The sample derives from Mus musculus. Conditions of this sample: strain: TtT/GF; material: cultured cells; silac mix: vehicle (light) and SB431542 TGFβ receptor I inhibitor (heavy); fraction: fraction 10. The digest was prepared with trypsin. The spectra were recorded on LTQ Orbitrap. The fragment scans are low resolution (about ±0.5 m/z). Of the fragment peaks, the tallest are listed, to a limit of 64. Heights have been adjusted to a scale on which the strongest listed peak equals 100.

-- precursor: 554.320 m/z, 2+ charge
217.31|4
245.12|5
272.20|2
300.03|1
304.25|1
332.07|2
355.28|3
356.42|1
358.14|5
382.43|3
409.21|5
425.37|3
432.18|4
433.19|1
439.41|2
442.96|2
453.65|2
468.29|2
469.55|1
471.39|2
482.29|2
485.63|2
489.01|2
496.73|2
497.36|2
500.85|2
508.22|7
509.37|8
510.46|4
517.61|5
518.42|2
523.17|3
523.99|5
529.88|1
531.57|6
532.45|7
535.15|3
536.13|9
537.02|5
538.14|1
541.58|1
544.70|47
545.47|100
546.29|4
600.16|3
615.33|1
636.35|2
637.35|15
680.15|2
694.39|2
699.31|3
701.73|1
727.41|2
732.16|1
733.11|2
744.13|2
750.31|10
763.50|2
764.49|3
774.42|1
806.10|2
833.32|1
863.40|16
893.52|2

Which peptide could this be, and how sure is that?
MILLEVNNR[Label:13C(6)] (near certain, 99%)

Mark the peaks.
ion	m/z
b2	245.12
b3	358.14
y3	409.21
y7++	432.18
y4	508.22
precursor-H2O++	545.47
y5	637.35
b6	699.31
y6	750.31
y7	863.40